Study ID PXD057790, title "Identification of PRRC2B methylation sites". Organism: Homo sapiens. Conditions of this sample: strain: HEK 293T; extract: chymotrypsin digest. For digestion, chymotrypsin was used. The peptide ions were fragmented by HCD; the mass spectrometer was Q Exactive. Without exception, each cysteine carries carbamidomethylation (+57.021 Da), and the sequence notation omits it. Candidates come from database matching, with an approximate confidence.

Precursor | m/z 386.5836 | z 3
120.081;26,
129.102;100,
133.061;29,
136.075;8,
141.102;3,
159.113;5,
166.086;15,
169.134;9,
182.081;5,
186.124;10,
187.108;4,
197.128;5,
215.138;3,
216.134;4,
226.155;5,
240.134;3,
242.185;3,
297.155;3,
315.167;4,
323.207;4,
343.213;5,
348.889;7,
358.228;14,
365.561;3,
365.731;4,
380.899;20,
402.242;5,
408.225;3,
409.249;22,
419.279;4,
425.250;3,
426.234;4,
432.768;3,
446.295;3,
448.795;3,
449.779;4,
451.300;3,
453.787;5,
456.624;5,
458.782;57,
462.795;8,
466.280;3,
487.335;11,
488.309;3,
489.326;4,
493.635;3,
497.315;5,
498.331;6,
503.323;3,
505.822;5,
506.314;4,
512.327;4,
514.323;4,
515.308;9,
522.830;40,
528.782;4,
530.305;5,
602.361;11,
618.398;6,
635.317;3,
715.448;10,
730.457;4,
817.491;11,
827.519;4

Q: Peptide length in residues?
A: 10 residues long.

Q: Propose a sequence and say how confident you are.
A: LKVSKDKRAL
Certainty: near certain, 99%
Alternative assignments: none

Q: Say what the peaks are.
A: y8^2 458.782; y9^2 522.830; y7^2 409.249; y4 487.335; y5 602.361; y7 817.491; y9^3 348.889; y6^2 365.731; y6 730.457; y8-H2O^2 449.779; b2 242.185